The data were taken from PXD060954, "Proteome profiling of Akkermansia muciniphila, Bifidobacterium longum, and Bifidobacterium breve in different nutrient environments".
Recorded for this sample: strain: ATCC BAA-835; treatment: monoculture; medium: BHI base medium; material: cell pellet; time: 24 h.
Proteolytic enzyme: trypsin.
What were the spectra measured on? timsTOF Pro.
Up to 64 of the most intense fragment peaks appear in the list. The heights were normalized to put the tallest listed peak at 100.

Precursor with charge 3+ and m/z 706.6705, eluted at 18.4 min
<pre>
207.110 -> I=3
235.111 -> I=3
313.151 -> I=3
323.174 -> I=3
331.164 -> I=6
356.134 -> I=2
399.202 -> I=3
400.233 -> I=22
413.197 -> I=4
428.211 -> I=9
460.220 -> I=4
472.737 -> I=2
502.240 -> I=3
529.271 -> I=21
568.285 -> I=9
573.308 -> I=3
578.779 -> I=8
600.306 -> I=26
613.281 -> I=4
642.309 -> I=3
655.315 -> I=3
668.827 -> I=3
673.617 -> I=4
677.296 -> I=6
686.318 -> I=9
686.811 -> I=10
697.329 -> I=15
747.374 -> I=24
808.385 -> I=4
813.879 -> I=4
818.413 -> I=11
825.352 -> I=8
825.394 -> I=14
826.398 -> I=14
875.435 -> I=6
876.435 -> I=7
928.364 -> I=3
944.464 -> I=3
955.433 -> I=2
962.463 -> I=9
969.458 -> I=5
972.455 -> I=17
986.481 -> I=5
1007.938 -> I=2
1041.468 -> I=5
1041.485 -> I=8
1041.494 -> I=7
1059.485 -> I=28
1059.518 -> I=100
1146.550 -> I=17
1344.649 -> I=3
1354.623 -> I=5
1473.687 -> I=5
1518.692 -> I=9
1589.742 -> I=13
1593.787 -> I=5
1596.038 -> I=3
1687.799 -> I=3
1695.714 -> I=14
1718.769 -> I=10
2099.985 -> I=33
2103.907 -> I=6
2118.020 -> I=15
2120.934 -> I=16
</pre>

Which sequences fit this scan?
* MHSVIEQFSPSGAFAEPAGR, 99%

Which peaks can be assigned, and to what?
313.15	internal PSGA
356.13	b3
400.23	y4
413.20	b7^2
460.22	internal QFSP
472.74	y10-H2O^2
529.27	y5
568.29	b5
578.78	b10^2
600.31	y6
613.28	b11-H2O^2
686.32	b13^2
697.33	b6
747.37	y7
818.41	y8
825.39	b7
826.40	b7 13C
875.44	y9
944.46	y10-H2O
955.43	b8-NH3
962.46	y10
972.46	b8
1041.49	b9-H2O
1041.49	y11-H2O
1059.49	b9
1059.52	y11
1146.55	y12
1518.69	b14
1589.74	b15
1718.77	b16

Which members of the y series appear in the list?
y4, y5, y6, y7, y8, y9, y10, y11 and y12.

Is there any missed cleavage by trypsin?
None present.

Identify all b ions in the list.
b3, b5, b6, b7, b8, b9, b10, b13, b14, b15 and b16.

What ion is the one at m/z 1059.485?
Peak at m/z 1059.485, assigned b9: the first 9 residues (MHSVIEQFS), charge 1+.